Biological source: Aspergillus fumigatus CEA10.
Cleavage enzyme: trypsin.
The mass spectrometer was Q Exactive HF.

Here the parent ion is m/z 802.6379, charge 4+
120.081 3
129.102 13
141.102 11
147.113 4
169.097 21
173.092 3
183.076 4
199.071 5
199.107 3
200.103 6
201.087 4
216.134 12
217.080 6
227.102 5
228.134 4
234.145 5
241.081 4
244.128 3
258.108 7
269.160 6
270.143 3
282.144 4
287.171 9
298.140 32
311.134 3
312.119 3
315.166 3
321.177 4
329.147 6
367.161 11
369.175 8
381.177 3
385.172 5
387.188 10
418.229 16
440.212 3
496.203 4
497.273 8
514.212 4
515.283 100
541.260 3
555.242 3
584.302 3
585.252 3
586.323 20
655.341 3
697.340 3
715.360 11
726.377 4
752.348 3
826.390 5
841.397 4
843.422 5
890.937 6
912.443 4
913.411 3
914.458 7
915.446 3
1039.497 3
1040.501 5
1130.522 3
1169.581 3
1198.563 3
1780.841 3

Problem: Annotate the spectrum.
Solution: 147.113 [y1]; 234.145 [y2]; 321.177 [y3]; 418.229 [y4]; 515.283 [y5]; 586.323 [y6]; 715.360 [y7]; 843.422 [y8]; 914.458 [y9]; 1130.522 [y11]; 216.134 [b2]; 287.171 [b3]; 228.134 [b5²⁺]; 584.302 [b6]; 655.341 [b7]; 726.377 [b8]; 841.397 [b9]; 912.443 [b10]; 1169.581 [b12]; 890.937 [b19²⁺]; 1039.497 [b22²⁺]; 129.102 [y1-H2O]; 497.273 [y5-H2O]; 826.390 [y8-NH3]; 199.107 [b2-NH3]; 269.160 [b3-H2O]; 270.143 [b3-NH3]; 141.102 [int AP-CO]; 169.097 [int AP]; 173.092 [int AT]; 183.076 [int AE-H2O]; 199.071 [int ES-H2O]; 200.103 [int AQ]; 201.087 [int AE]; 217.080 [int ES]; 227.102 [int EP]; 244.128 [int ATA]; 258.108 [int QE]; 282.144 [int PPS]; 298.140 [int PAE]; 311.134 [int EAQ-H2O]; 315.166 [int DAK]; 329.147 [int EAQ]; 369.175 [int APAE]; 385.172 [int PAES]; 440.212 [int PAEAA]; 514.212 [int PAESE]; 541.260 [int PEATAA]; 555.242 [int PAEAAD]; 585.252 [int PAESEA]

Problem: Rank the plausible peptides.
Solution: SKAPAEAADAKEPEATAAAPAESEAQEAPPSSK (99%)